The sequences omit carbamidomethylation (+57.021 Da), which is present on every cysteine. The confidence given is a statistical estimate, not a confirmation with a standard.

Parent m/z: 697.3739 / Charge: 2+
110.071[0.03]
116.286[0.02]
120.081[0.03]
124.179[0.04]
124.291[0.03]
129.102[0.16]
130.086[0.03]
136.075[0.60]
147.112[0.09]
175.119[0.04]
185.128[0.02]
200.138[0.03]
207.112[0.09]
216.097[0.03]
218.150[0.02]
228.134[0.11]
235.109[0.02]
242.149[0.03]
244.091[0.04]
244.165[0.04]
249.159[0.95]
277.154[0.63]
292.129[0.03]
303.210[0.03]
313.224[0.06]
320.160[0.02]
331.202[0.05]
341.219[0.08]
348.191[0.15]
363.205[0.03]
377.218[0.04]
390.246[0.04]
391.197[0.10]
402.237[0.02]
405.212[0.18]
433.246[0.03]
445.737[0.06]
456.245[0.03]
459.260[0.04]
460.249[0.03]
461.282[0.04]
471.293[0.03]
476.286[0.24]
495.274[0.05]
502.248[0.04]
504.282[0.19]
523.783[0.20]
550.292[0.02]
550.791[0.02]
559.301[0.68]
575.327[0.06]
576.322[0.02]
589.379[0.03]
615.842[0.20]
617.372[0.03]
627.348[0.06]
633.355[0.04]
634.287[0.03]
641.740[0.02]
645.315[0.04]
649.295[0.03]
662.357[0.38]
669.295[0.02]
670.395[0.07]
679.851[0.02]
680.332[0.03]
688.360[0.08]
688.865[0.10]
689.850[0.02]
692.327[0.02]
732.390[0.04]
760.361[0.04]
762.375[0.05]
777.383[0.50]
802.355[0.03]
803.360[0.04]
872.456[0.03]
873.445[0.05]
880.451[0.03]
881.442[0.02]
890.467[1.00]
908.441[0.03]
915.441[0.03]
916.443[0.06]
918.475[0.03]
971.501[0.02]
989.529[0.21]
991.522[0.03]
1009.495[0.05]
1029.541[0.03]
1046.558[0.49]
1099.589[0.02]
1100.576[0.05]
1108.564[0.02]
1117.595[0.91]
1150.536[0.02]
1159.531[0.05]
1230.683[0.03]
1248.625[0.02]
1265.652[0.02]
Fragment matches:
147.112 → y1 +K
303.210 → y2 +R
390.246 → y3 +S
461.282 → y4 +A
575.327 → y5 +N
662.357 → y6 +S
777.383 → y7 +D
890.467 → y8 +L
445.737 → y8 2+
989.529 → y9 +V
495.274 → y9 2+
1046.558 → y10 +G
523.783 → y10 2+
1117.595 → y11 +A
559.301 → y11 2+
1230.683 → y12 +L
615.842 → y12 2+
277.154 → b2 +YL
348.191 → b3 +A
405.212 → b4 +G
504.282 → b5 +V
732.390 → b7 +LD
129.102 → y1-H2O
130.086 → y1-NH3
760.361 → y7-NH3
872.456 → y8-H2O
873.445 → y8-NH3
1099.589 → y11-H2O
1100.576 → y11-NH3
550.292 → y11-H2O 2+
550.791 → y11-NH3 2+
916.443 → b9-NH3
249.159 → a2
377.218 → a4
476.286 → a5
688.865 → precursor-NH3 2+
185.128 → int. LA
228.134 → int. AGV
242.149 → int. LAG
341.219 → int. LAGV
136.075 → Imm-Y
Suggested sequence: YLAGVLDSNASRK
Reliability: secure, 99%
Alternatives: n/a
Modified residues: none
Formula: C60H100N18O20
Monoisotopic mass: 1392.7361 Da
Precursor error: -2.1 ppm
Observed mass: 1392.733 Da
Stretches of unproven order: none

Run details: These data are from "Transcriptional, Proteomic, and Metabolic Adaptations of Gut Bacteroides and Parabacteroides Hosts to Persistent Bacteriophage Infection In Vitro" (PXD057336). Proteolytic enzyme: trypsin. Instrument: Orbitrap Exploris 480 (fragmentation by HCD).